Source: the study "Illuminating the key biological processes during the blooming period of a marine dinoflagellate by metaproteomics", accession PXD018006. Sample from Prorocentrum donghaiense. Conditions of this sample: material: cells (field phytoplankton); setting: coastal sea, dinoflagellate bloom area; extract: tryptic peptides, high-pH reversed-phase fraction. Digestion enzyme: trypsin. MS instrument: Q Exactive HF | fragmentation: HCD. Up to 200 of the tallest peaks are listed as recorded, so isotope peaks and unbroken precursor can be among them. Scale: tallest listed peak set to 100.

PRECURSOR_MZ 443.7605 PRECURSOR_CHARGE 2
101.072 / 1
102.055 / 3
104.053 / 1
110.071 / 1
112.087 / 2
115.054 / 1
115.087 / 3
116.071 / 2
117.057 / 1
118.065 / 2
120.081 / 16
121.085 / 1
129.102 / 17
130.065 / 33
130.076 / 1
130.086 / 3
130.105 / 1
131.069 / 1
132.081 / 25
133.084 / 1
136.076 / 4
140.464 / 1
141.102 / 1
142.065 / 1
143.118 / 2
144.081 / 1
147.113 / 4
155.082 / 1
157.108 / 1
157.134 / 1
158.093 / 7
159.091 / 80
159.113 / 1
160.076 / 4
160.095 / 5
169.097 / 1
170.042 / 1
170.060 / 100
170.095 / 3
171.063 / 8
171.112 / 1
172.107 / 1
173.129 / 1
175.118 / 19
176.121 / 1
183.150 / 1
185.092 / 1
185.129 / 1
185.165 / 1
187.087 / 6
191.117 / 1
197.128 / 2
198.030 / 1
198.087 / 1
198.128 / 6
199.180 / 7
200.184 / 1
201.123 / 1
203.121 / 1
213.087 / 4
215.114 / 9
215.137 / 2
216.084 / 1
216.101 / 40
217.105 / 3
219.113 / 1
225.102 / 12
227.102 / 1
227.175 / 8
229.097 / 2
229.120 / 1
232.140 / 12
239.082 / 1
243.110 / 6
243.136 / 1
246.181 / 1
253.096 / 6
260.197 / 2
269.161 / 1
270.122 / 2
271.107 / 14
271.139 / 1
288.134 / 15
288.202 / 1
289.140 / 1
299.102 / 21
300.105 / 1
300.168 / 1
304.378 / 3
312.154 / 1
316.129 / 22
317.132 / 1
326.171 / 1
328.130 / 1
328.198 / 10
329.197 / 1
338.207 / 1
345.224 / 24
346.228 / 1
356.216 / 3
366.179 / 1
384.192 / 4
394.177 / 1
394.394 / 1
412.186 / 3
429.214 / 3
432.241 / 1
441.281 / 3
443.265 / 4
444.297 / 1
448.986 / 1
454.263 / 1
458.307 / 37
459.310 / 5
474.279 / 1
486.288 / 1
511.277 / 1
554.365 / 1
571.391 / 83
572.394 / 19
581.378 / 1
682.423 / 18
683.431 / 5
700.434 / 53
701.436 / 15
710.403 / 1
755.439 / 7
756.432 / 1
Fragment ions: 175.118 -> y1 +R, 232.140 -> y2 +G, 345.224 -> y3 +L, 458.307 -> y4 +L, 571.391 -> y5 +L, 700.434 -> y6 +E, 316.129 -> b2 +WE, 429.214 -> b3 +L, 157.108 -> y1-H2O, 158.093 -> y1-NH3, 215.114 -> y2-NH3, 328.198 -> y3-NH3, 441.281 -> y4-NH3, 554.365 -> y5-NH3, 682.423 -> y6-H2O, 288.134 -> a2, 143.118 -> int(LG-CO), 171.112 -> int(LG), 199.180 -> int(LL-CO), 215.137 -> int(EL-CO), 227.175 -> int(LL), 243.136 -> int(EL), 338.207 -> int(ELL-H2O), 356.216 -> int(ELL), 102.055 -> imm. E, 112.087 -> imm. R-NH3, 159.091 -> imm. W, 160.095 -> imm. W M+1, 176.121 -> y1 M+1, 200.184 -> int(LL-CO) M+1, 289.140 -> a2 M+1, 317.132 -> b2 M+1, 346.228 -> y3 M+1, 459.310 -> y4 M+1, 572.394 -> y5 M+1, 683.431 -> y6-H2O M+1, 701.436 -> y6 M+1
Sequence: WELLLGR (prob. 0.99)
Modified residues: none
Chemical formula: C42H67N11O10
Calculated mass: 885.5072 Da
Precursor error: -0.9 ppm
Backbone bonds with an ion: 6 of 6